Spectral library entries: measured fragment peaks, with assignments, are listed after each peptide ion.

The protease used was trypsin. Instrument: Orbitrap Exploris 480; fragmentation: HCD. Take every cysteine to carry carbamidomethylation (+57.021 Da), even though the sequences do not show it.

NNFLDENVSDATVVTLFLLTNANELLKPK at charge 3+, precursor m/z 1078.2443
- 1913.147  6 y17
- 1816.062  8
- 1814.078  22 y16
- 1716.974  8
- 1716.004  25
- 1715.021  29 y15
- 1613.966  14 y14
- 1500.880  37 y13
- 1372.748  6 y25²⁺
- 1353.810  27 y12
- 1240.726  32 y11
- 1143.662  11
- 1129.634  7
- 1127.642  36 y10
- 1026.606  14
- 913.371  6
- 912.556  7 y8
- 841.517  6 y7
- 814.313  5
- 731.284  5
- 701.316  6
- 489.246  7 b4
- 455.231  8
- 444.224  6
- 376.161  85 b3
- 372.260  15 y3
- 360.097  7
- 359.134  18 b3-NH3
- 348.166  7 a3
- 331.140  6
- 244.165  28 y2
- 233.165  7
- 230.099  7 b2+i
- 229.093  100 b2
- 212.066  24 b2-NH3
- 201.098  8 a2
- 195.040  7
- 184.072  17
- 129.102  9 y1-H2O
- 120.081  41 immonium F
Probability correct: 99%